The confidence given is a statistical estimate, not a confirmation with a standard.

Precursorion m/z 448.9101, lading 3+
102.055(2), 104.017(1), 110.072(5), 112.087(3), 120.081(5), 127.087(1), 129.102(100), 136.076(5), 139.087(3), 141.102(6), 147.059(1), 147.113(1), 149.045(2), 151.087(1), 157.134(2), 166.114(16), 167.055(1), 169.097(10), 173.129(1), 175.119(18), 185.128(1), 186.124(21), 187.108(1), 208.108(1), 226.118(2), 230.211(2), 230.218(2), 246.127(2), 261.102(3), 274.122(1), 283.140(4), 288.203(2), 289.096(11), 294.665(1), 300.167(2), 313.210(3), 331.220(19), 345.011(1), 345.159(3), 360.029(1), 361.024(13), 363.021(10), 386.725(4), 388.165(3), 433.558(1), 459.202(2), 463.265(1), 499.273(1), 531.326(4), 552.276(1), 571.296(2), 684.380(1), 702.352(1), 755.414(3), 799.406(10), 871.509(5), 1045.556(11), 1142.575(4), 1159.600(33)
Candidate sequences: {"GKNC(+71.04)VAIAADRR": "fairly confident"}
Mods: propionamide on C4
Chemical formula: C54H97N21O17S
Theoretical neutral mass: 1343.7092 Da
Error: -0.5 ppm
Explained intensity: 50%
Cleavages seen: 7 of 11
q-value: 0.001
Protein match: Proteasome subunit beta type-3 (Psmb3, Q9R1P1)
Residues: 16-27
Taxon: Mus musculus
Precursor neutral mass: 1343.708 Da
Stretches of unproven order: G1-K2, A6-I7, A8-D10
Ions assigned: y1 = 175.119, y2 = 331.220, y2(2+) = 166.114, y5(2+) = 294.665, y7(2+) = 386.725, y8 = 871.509, y9 = 1045.556, y10 = 1159.600, b2 = 186.124, b3 = 300.167, y2-18 = 313.210, y4-18 = 499.273, y5-17 = 571.296, y6-17 = 684.380, y7-17 = 755.414, y10-17 = 1142.575, b2-17 = 169.097, b3-17 = 283.140, internal AI-28 = 157.134, internal AI = 185.128, internal C(+71.04)V-28 = 246.127, internal NC(+71.04)-28 = 261.102, internal C(+71.04)V = 274.122, internal NC(+71.04) = 289.096, internal C(+71.04)VA = 345.159, internal NC(+71.04)V = 388.165, internal NC(+71.04)VA = 459.202, immonium R-17 = 112.087

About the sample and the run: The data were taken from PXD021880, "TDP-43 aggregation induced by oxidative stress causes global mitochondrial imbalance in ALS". The sample originates from Mus musculus. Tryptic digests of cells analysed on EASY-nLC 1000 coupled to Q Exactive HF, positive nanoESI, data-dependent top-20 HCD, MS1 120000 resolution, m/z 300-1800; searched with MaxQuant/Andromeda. The proteins underwent trypsin digestion. The experiment used Q Exactive HF as its mass spectrometer. Fragments with a clear isotope pattern were recalculated as singly charged ions.